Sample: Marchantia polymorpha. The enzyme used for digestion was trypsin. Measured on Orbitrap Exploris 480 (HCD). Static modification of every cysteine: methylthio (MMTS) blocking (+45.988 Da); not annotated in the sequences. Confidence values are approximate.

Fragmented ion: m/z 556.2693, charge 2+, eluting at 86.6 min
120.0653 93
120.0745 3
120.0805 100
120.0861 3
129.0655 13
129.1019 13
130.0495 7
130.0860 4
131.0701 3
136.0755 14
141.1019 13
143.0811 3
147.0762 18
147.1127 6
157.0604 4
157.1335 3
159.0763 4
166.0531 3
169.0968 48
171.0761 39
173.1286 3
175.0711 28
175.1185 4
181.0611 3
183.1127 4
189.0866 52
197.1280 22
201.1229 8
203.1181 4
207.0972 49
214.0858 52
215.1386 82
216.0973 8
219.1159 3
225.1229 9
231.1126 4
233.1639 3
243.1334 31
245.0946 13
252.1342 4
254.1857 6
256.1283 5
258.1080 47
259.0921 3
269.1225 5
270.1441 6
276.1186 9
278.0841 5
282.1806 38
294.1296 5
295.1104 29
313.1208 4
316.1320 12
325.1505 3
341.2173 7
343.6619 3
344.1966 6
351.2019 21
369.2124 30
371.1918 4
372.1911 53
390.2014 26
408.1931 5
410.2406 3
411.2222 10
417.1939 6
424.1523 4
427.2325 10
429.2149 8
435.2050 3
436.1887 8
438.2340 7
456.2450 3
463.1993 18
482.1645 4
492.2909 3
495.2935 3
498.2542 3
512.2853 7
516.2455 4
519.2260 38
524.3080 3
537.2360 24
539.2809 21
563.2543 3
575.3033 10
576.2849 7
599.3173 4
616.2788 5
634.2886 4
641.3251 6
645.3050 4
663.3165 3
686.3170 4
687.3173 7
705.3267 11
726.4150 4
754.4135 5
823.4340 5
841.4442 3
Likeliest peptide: EIFM(+15.99)PALSST
Probability correct: 0.99
Other contenders: none close
PTMs: oxidation on M4
Formula: C49H78N10O17S
Precursor mass error: -2.4 ppm
Explained intensity: 65%
Bond coverage: 8 of 9
Neutral mass: 1110.524 Da
Specificity: one end was not made by the enzyme
Assigned peaks: 120.0805 (F immonium); 120.0653 (y1); 215.1386 (a2); 372.1911 (b3-H2O); 189.0866 (y2-H2O); 207.0972 (y2); 169.0968 (int(PA)); 282.1806 (int(PAL)); 519.2260 (b4-H2O); 243.1334 (b2); 369.2124 (int(PALS)); 295.1104 (int(FM(+15.99))); 175.0711 (int(SS)); 390.2014 (b3); 537.2360 (b4); 463.1993 (int(FM(+15.99)PA)); 147.0762 (int(SS-CO)); 245.0946 (int(M(+15.99)P)); 141.1019 (int(PA-CO)); 316.1320 (int(M(+15.99)PA)); 705.3267 (b6); 575.3033 (y6); 225.1229 (b2-H2O); 276.1186 (y3-H2O); 201.1229 (int(LS)); 429.2149 (int(M(+15.99)PAL)); 687.3173 (b6-H2O); 641.3251 (b6-CH4SO); 408.1931 (int(IFM(+15.99))); 616.2788 (b5-H2O); 754.4135 (b7-CH4SO); 294.1296 (y3); 634.2886 (b5); 157.0604 (int(SS-H2O)); 183.1127 (int(LS-H2O)); 173.1286 (int(LS-CO)); 841.4442 (b8-CH4SO); 456.2450 (int(PALSS))